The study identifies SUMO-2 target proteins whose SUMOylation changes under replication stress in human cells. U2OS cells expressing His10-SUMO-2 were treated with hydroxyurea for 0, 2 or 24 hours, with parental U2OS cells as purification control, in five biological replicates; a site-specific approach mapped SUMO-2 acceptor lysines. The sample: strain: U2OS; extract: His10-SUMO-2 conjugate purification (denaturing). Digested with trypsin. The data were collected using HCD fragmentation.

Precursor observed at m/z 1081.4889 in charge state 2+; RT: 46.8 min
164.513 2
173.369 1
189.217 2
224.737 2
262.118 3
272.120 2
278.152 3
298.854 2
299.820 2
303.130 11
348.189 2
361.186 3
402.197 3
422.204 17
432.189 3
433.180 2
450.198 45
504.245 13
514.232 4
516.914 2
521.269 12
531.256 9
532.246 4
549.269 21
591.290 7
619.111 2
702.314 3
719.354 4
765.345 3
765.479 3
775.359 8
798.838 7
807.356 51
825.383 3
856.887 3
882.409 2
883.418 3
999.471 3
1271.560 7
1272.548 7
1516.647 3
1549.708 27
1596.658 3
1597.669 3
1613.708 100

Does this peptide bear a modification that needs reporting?
Yes, it carries oxidation on M11.

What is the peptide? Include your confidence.
- TSNFVPSSANM[Oxidation]QYQGQQMK (prob. 99%)

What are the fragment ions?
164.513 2 unknown
173.369 1 unknown
189.217 2 unknown
224.737 2 unknown
262.118 3 internal NF
272.120 2 unknown
278.152 3 y2
298.854 2 unknown
299.820 2 unknown
303.130 11 b3
348.189 2 unknown
361.186 3 internal NFV
402.197 3 unknown
422.204 17 a4
432.189 3 b4-H2O
433.180 2 b4-NH3
450.198 45 b4
504.245 13 unknown
514.232 4 unknown
516.914 2 unknown
521.269 12 a5
531.256 9 b5-H2O
532.246 4 b5-NH3
549.269 21 b5
591.290 7 y5
619.111 2 unknown
702.314 3 y6-NH3
719.354 4 y6
765.345 3 unknown
765.479 3 unknown
775.359 8 y14-CH4SO 2+
798.838 7 y14-NH3 2+
807.356 51 y14 2+
825.383 3 unknown
856.887 3 y15 2+
882.409 2 y7
883.418 3 unknown
999.471 3 unknown
1271.560 7 y10
1272.548 7 unknown
1516.647 3 y13
1549.708 27 y14-CH4SO
1596.658 3 y14-NH3
1597.669 3 y14-NH3 isotope
1613.708 100 y14

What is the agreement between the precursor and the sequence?
The expected m/z is 1081.4857, making the error +3.0 ppm.

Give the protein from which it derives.
RNA-binding protein 33 (RBM33, Q96EV2), residues 890 to 908.